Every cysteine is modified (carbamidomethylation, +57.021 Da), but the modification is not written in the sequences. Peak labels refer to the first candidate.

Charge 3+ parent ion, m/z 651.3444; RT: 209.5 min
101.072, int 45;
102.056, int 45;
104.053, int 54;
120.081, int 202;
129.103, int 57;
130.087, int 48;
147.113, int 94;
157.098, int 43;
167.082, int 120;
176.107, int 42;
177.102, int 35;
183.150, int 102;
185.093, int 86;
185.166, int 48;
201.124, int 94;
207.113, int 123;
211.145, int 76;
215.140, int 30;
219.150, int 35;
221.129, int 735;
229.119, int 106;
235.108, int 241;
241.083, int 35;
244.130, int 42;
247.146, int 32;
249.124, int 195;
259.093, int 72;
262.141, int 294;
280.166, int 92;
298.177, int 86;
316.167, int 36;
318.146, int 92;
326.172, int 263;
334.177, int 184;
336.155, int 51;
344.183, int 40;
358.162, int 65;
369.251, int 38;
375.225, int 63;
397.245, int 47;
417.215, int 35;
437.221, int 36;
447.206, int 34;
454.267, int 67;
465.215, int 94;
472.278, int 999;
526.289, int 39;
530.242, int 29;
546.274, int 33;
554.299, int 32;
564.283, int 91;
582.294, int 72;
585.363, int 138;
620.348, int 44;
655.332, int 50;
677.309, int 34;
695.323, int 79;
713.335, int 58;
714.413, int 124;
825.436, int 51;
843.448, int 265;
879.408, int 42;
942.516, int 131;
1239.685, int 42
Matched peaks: {"147.113": "y1", "262.141": "y2", "375.225": "y3", "472.278": "y4", "585.363": "y5", "843.448": "y7", "942.516": "y8", "1239.685": "y11", "620.348": "y11(2+)", "249.124": "b2", "336.155": "b3", "582.294": "b5", "713.335": "b6", "129.103": "y1-H2O", "130.087": "y1-NH3", "244.130": "y2-H2O", "454.267": "y4-H2O", "825.436": "y7-H2O", "318.146": "b3-H2O", "465.215": "b4-H2O", "564.283": "b5-H2O", "695.323": "b6-H2O", "879.408": "b8-H2O", "221.129": "a2", "554.299": "a5", "157.098": "internal-PS-CO", "167.082": "internal-PS-H2O", "183.150": "internal-IP-CO", "185.093": "internal-PS", "201.124": "internal-SL", "207.113": "internal-FS-CO", "211.145": "internal-IP", "219.150": "internal-FV-CO", "229.119": "internal-VE", "235.108": "internal-FS", "241.083": "internal-EE-H2O", "247.146": "internal-FV", "259.093": "internal-EE", "280.166": "internal-PSL-H2O", "298.177": "internal-PSL", "316.167": "internal-SFV-H2O", "326.172": "internal-PLD", "334.177": "internal-SFV", "358.162": "internal-VEE", "397.245": "internal-PSLV", "526.289": "internal-PSLVE", "655.332": "internal-PSLVEE", "102.056": "imm. E", "104.053": "imm. M", "120.081": "imm. F"}
Rank 1: TFSFVMPSLVEEIPLDK
Probability: 99%
Mods: none
Calculated monoisotopic mass: 1951.0013 Da
Error: +5.2 ppm
Backbone bonds with an ion: 11 of 16
Protein match: Glucose-6-phosphate exchanger SLC37A4 (SLC37A4, O43826)
Protein positions: 30-46
Taxon: Homo sapiens
Precursor neutral mass: 1951.011 Da
Residues whose order the peaks leave open: T1-F2, F4-V5, P7-L9

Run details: Source organism: Homo sapiens. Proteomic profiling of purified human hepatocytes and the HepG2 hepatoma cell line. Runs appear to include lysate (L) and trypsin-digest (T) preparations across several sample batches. Conditions of this sample: method: Q Exactive, LC-MS/MS. Proteolysis: trypsin. Dissociation method: HCD.